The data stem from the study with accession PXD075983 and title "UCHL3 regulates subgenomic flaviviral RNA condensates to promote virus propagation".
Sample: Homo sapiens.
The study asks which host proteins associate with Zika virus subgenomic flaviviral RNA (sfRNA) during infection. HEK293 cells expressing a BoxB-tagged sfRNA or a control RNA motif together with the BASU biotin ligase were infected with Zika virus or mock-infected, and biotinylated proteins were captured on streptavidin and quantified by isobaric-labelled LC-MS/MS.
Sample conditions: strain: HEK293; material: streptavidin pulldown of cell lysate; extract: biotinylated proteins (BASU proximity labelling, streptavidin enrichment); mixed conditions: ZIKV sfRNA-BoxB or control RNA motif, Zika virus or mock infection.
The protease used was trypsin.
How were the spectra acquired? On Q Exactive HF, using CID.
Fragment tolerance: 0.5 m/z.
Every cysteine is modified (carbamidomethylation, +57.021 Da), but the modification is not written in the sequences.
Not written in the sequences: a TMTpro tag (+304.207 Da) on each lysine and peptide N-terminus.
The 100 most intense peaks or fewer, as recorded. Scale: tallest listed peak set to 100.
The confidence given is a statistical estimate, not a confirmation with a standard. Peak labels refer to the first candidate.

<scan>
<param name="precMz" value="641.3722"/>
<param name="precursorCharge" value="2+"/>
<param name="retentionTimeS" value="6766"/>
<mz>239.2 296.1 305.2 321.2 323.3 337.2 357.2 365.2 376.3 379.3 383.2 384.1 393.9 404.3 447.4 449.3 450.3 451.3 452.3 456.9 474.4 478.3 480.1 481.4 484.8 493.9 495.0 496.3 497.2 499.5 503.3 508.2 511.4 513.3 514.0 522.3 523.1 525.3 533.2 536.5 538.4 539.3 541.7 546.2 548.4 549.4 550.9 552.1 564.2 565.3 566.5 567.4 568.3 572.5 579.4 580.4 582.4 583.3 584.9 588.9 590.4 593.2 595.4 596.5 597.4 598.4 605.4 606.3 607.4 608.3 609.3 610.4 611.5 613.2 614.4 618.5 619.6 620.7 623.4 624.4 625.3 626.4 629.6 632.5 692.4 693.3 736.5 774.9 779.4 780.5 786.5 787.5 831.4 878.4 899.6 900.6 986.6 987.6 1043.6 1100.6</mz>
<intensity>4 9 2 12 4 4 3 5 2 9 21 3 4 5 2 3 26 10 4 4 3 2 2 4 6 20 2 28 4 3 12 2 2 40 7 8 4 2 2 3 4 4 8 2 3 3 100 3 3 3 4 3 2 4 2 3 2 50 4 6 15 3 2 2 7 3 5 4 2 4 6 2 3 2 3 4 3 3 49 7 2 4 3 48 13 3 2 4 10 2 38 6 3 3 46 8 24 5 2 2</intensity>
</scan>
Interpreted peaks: y2 +GY (239.2), y3 +G (296.1), y4 +S (383.2), y5 +L (496.3), y6 +V (595.4), y7 +P (692.4), y8 +S (779.4), y9 +V (878.4), b1 +V (404.3), b2 +V (503.3), b3 +S (590.4), b5 +PV (786.5), b6 +L (899.6), b7 +S (986.6), b8 +G (1043.6), b9 +G (1100.6), y5-18 (478.3), a1 (376.3), p-18(2+) (632.5), y4 isotope (384.1), y5 isotope (497.2), y7 isotope (693.3), y8 isotope (780.5), b5 isotope (787.5), b6 isotope (900.6), b7 isotope (987.6)
Candidate peptides: {"VVSPVLSGGY": "99%"}
Mods: only the fixed ones
Formula: C53[13C]7H97N11[15N]2O17
Precursor mass error: -0.2 ppm
Intensity explained: 37%
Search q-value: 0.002
Protein's organism: Homo sapiens